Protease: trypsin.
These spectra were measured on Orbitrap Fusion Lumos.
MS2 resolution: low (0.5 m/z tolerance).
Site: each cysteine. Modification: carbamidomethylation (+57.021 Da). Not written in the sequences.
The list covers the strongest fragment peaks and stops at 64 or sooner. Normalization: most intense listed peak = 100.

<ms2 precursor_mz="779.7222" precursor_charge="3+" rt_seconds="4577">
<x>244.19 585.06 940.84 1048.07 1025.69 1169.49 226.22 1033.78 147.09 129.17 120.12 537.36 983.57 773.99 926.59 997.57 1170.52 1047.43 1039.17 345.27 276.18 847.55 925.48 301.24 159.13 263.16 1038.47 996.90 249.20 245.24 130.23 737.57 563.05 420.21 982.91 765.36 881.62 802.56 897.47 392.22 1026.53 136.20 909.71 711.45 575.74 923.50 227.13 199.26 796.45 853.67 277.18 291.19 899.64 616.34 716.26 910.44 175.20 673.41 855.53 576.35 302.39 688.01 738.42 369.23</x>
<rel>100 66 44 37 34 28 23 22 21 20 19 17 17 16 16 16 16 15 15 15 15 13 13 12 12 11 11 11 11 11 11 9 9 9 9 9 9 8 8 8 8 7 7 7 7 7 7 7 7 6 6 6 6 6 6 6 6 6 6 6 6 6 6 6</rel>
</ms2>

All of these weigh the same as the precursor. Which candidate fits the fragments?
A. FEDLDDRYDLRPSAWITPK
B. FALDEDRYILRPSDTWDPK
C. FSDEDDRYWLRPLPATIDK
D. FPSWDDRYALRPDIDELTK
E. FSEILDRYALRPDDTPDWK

Answer: A
How many b and y ions match? 13 for A, 6 for B, 3 for C, 4 for D and 2 for E.

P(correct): 99%
Marked peaks:
- 120.12: Imm-F
- 129.17: y1-H2O
- 136.20: Imm-Y
- 147.09: y1
- 159.13: Imm-W
- 226.22: y2-H2O
- 244.19: y2
- 249.20: a2
- 345.27: y3
- 392.22: b3
- 585.06: y10^2
- 688.01: y17^3
- 773.99: prec-H2O^3
- 802.56: y7
- 847.55: b14^2
- 899.64: y8
- 940.84: b15^2
- 996.90: b16^2
- 1038.47: b17-H2O^2 or y9-NH3
- 1047.43: b17^2
- 1169.49: b9
- 1170.52: b9 iso1